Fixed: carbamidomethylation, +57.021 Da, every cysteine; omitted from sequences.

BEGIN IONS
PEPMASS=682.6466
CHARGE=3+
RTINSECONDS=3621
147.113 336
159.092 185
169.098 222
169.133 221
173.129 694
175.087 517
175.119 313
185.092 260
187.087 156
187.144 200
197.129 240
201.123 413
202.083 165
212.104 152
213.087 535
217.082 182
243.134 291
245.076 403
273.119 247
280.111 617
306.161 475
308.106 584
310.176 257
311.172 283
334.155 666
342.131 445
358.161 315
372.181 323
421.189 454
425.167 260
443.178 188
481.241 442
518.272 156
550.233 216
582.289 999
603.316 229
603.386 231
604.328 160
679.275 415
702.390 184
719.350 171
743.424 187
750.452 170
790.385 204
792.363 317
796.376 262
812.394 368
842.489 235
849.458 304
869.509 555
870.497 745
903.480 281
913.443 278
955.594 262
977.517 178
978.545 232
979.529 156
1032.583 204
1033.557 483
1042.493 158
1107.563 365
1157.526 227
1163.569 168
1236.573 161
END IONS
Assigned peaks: 147.113 (y1), 310.176 (y2), 481.241 (y4), 582.289 (y5), 812.394 (y7), 913.443 (y8), 1042.493 (y9), 1157.526 (y10), 308.106 (b2), 421.189 (b3), 550.233 (b4), 679.275 (b5), 792.363 (b6), 280.111 (a2), 273.119 (internal TGN), 342.131 (internal PDE), 443.178 (internal PDET)
Candidate: CFIEEIPDETMVTGNYK, probability 0.99
Modified residues: only the fixed ones
Formula: C89H136N20O31S2
Theoretical neutral mass: 2044.9122 Da
Share of listed intensity explained: 32%
Bond coverage: 13 of 16
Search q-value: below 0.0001
Observed mass: 2044.918 Da

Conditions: Digestion: trypsin. Precursors were fragmented using HCD.